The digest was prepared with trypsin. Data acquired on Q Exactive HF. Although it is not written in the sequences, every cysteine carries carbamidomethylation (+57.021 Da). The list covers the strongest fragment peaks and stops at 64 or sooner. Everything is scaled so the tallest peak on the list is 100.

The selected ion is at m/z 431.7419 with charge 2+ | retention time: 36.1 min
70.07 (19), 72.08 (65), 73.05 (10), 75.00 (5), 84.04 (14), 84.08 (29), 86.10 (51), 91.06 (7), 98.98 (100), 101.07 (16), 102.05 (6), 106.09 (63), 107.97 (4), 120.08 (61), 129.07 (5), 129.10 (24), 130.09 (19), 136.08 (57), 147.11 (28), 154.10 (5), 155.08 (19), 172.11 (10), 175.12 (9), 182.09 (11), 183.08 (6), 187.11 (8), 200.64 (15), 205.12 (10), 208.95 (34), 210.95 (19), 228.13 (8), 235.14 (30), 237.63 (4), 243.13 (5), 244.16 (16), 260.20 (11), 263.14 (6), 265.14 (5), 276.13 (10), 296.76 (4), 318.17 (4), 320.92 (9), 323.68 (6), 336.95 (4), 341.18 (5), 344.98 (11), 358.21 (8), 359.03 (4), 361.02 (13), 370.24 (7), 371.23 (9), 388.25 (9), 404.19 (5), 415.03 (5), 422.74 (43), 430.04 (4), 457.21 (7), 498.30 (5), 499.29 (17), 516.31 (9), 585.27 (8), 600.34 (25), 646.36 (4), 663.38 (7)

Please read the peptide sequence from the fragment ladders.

The precursor appears at m/z 431.7419 with charge 2+; its neutral mass is 861.469 Da.

Beginning at water plus a proton (19.018), read the y ions from the C-terminus:
y1 147.11: +128.09 = K
y2 260.20: +113.09 = L/I
y3 388.25: +128.05 = Q
y4 516.31: +128.06 = Q
y5 663.38: +147.07 = F
The whole peptide (MH+) lies 199.10 above the last y ion, matching a gap consistent with A + Q

These singly charged ions give only part of the sequence: (199.10 Da)FQQLK. Read L as L or I.

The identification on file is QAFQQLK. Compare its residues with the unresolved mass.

- QA: calculated 199.096, observed 199.10
Its calculated mass is 861.471 Da, and the precursor gives 861.469.

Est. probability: 0.99
Labelled peaks:
imm(Q-NH3): 84.04
imm(K-NH3): 84.08
imm(L/I): 86.10
a_1: 101.07
imm(F): 120.08
y_1-H2O: 129.10
y_1-NH3: 130.09
y_1: 147.11
a_2: 172.11
b_2-H2O: 182.09
b_2-NH3: 183.08
y_2: 260.20
y_5-NH3^2: 323.68
y_3-H2O: 370.24
y_3-NH3: 371.23
y_3: 388.25
FQQ internal: 404.19
p-H2O^2: 422.74
b_4-H2O: 457.21
y_4-NH3: 499.29
y_4: 516.31
b_5-H2O: 585.27
y_5-NH3: 646.36
y_5: 663.38